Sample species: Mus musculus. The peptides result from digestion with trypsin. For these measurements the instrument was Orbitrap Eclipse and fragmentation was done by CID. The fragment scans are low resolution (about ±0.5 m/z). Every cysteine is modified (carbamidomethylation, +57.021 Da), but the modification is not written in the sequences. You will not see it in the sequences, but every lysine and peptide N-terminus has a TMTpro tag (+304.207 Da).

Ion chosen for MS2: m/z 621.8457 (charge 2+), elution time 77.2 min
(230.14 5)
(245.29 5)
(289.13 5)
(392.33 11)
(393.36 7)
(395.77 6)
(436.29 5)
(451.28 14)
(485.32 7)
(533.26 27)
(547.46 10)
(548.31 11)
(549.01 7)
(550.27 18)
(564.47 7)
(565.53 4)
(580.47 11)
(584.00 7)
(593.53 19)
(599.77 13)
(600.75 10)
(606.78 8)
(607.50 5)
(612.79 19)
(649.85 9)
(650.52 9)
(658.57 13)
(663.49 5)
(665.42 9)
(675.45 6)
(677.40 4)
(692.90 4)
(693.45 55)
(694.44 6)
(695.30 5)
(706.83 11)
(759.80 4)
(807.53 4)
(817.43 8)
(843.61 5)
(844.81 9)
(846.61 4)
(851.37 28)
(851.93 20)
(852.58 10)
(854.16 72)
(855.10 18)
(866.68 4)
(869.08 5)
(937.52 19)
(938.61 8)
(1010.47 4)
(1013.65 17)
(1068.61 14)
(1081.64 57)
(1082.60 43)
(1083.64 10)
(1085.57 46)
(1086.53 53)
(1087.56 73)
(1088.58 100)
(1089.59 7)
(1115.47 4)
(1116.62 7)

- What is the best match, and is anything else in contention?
  SSTLPFMR, probability 98%

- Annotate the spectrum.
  {"y4": 550.27, "y5": 663.49, "y7": 851.37, "b1": 392.33, "b3": 580.47, "b4": 693.45, "b6": 937.52, "b7": 1068.61, "y2-NH3": 289.13, "y3-NH3": 436.29, "y4-NH3": 533.26, "b4-H2O": 675.45, "a2": 451.28, "a4": 665.42, "precursor-H2O++": 612.79, "b4 isotope": 694.44, "b6 isotope": 938.61}

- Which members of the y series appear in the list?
  y4, y5 and y7.

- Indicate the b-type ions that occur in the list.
  b1, b3, b4, b6 and b7.

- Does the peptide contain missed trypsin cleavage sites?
  None present.